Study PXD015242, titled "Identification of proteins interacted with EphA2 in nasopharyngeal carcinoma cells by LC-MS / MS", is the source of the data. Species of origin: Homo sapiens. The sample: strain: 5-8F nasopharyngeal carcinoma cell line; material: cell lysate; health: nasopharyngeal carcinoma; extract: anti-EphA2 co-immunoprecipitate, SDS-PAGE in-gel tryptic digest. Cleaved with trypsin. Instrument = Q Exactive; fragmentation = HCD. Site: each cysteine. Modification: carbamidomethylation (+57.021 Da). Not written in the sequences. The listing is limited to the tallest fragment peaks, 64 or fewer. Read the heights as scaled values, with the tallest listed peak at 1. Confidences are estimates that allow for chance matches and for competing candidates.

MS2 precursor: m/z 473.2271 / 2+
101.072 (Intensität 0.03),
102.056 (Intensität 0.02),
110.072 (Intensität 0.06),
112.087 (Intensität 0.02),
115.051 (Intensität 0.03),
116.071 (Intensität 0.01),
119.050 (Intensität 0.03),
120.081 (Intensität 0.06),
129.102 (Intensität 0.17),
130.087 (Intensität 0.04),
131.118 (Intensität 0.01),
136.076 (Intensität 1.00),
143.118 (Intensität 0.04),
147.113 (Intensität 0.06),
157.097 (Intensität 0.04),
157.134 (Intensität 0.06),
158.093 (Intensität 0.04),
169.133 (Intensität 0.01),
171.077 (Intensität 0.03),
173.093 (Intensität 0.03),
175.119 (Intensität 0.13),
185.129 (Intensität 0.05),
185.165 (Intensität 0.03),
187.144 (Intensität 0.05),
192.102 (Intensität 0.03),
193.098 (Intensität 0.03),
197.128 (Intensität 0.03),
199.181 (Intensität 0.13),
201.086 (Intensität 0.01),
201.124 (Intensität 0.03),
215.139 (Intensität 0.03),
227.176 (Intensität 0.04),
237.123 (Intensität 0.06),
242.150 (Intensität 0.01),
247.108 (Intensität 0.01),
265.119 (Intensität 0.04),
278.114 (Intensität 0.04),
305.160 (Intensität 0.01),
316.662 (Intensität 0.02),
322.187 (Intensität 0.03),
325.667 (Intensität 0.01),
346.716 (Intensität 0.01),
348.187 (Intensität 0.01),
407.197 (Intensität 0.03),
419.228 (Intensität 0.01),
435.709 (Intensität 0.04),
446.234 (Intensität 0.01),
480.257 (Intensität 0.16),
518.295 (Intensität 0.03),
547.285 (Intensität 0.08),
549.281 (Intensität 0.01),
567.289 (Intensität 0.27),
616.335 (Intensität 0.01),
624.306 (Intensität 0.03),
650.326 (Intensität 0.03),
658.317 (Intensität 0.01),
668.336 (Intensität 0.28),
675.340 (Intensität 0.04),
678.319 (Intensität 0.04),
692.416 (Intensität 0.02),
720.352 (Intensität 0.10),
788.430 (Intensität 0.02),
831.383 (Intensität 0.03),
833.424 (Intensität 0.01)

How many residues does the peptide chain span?
Residue count: 9.

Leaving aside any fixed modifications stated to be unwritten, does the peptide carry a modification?
No.

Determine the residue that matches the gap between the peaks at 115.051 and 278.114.
Here the gap is 163.063, a match for tyrosine (Y) with its residue mass of 163.063.

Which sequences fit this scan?
* GGYTSGTFR - 99%

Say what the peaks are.
  112.087 imm(R-NH3)
  115.051 b2
  120.081 imm(F)
  136.076 imm(Y)
  158.093 y1-NH3
  175.119 y1
  237.123 internal YT-CO
  247.108 internal YT-H2O
  265.119 internal YT
  278.114 b3
  305.160 y2-NH3
  322.187 y2
  325.667 y6-H2O++
  407.197 y7-H2O++
  435.709 y8-H2O++
  480.257 y4
  549.281 y5-H2O
  567.289 y5
  650.326 y6-H2O
  668.336 y6

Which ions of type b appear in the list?
b2 and b3.

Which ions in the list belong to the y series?
y1, y2, y4, y5 and y6.

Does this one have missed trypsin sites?
No, none.